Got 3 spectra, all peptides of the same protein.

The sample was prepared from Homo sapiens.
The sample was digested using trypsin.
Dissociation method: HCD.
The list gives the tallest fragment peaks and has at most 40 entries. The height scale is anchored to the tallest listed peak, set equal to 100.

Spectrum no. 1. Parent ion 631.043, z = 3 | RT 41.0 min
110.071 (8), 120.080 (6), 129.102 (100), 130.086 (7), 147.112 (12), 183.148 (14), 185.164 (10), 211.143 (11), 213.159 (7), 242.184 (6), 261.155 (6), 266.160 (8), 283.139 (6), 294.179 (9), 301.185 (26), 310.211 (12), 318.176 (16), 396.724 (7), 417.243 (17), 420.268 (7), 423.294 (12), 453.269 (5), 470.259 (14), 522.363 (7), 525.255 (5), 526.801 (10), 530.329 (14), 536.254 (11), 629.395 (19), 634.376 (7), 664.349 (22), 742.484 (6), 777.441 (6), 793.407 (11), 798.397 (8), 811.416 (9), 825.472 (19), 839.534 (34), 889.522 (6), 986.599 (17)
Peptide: IKGNNLHKFPIVLVGNK - very strong, 99%
Matched peaks:
* 129.10 = y1-H2O+
* 839.53 = y8+
* 825.47 = y15++
* 629.40 = y6+
* 986.60 = y9+
* 417.24 = y4+
* 318.18 = y3+
* 183.15 = internal PI-CO
* 530.33 = y5+
* 147.11 = y1+
* 310.21 = internal PIV
* 423.29 = internal PIVL
* 211.14 = internal PI
* 185.16 = internal IV-CO
* 526.80 = b9++
* 110.07 = immonium H
* 266.16 = internal HK
* 130.09 = y1-NH3+
* 213.16 = internal IV
* 420.27 = y8++
* 522.36 = internal PIVLV
* 777.44 = b7+
* 120.08 = immonium F
* 261.16 = y2+
* 742.48 = y7+
* 242.18 = b2+
* 889.52 = y16++
* 453.27 = b8++

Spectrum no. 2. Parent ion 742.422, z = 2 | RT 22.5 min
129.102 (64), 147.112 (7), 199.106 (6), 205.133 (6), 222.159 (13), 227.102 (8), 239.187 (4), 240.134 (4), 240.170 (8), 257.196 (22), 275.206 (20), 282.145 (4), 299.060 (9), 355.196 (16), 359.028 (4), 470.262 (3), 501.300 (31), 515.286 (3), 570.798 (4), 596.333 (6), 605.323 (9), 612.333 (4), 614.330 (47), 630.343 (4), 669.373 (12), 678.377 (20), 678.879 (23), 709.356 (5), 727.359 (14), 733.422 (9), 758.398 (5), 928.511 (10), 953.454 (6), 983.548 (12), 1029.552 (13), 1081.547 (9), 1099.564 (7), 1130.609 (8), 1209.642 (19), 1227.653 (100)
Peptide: KKPTTGLQEPEKK - very strong, 99%
Matched peaks:
* 1227.65 = y11+
* 129.10 = y1-H2O+
* 614.33 = y11++
* 501.30 = y4+
* 678.88 = y12++ 13C
* 257.20 = b2+
* 275.21 = y2+
* 678.38 = y12++
* 1209.64 = b11+
* 355.20 = internal PEK
* 1029.55 = y9+
* 983.55 = b9+
* 669.37 = b12++
* 928.51 = y8+
* 605.32 = b11++
* 733.42 = precursor-H2O++
* 1130.61 = y10+
* 227.10 = internal EP
* 240.17 = b2-NH3+
* 147.11 = y1+
* 199.11 = internal PT
* 596.33 = b6-NH3+
* 758.40 = y6+
* 612.33 = y5-H2O+
* 630.34 = y5+
* 239.19 = b2-H2O+
* 470.26 = internal PTTGL

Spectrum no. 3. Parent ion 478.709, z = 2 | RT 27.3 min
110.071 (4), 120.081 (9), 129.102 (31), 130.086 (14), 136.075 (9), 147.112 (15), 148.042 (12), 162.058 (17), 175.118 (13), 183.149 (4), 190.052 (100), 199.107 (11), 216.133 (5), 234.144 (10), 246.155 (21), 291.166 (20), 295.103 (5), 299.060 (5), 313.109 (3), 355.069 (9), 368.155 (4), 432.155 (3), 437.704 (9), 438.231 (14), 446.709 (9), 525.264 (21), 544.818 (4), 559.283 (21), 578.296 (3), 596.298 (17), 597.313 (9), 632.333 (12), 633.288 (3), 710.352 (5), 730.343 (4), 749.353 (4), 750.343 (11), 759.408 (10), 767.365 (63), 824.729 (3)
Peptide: [+42.0106]-M[+15.9949]GNASFGSK - very strong, 99%
Matched peaks:
* 190.05 = b1+
* 767.37 = y8+
* 129.10 = y1-H2O+
* 525.26 = y5+
* 291.17 = y3+
* 596.30 = y6+
* 162.06 = a1+
* 147.11 = y1+
* 438.23 = y4+
* 130.09 = y1-NH3+
* 750.34 = y8-NH3+
* 234.14 = y2+
* 446.71 = precursor-CH4SO++
* 120.08 = immonium F
* 216.13 = y2-H2O+
* 749.35 = y8-H2O+
* 368.16 = b4-CH4SO+
* 578.30 = y6-H2O+
* 432.16 = b4+

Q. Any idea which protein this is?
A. GTP-binding protein Di-Ras3 (DIRAS3, O95661).

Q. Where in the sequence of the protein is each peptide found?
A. MGNASFGSK (1-9), IKGNNLHKFPIVLVGNK (137-153), KKPTTGLQEPEKK (200-212).

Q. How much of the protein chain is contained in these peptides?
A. Together they cover 39 out of 229 residues (17%).